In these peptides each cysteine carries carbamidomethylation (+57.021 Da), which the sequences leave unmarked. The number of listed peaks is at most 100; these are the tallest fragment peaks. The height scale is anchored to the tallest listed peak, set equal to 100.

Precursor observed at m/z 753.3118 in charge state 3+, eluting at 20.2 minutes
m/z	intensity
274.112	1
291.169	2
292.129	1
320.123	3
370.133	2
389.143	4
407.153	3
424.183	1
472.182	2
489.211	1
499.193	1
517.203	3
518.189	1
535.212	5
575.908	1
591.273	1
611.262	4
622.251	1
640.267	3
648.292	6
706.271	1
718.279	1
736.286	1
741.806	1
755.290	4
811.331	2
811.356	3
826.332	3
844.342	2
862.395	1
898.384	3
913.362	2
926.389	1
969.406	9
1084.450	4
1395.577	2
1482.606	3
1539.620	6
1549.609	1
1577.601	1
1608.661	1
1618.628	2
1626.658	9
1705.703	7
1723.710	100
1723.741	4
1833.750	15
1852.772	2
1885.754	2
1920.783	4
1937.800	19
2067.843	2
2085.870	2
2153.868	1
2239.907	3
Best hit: DGFSQPSGSSSHDASYGGQDGSK [0.99]
Modified residues: none; Elemental formula: C91H132N28O40; Mass error: -0.9 ppm; Matched intensity: 73%; Bonds covered: 15 of 22; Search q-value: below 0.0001; Protein match: Uncharacterized protein LOC113061932 (LOC113061932, A0A6P6LRV1); Location: 153-175; Observed mass: 2256.914 Da; Stretches of unproven order: D1-G2, D13-A14, G18-D20, G21-K23
Peak annotations: {"1723.71": "y18", "1833.75": "y19-H2O", "1626.66": "y17", "1705.70": "y18-H2O", "1539.62": "y16", "648.29": "y7", "535.21": "b5", "389.14": "b4-H2O", "1920.78": "y20-H2O", "611.26": "y12++", "1084.45": "y11", "517.20": "b5-H2O", "811.36": "y8", "320.12": "b3", "898.38": "y9", "1482.61": "y15", "407.15": "b4", "1395.58": "y14", "2067.84": "y21-H2O", "291.17": "y3", "2085.87": "y21", "591.27": "y6", "1608.66": "y17-H2O", "292.13": "a3", "741.81": "y15++", "926.39": "y19++", "518.19": "b5-NH3"}

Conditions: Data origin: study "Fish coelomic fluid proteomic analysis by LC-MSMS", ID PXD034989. The sample was digested using trypsin. These spectra were measured on timsTOF Pro.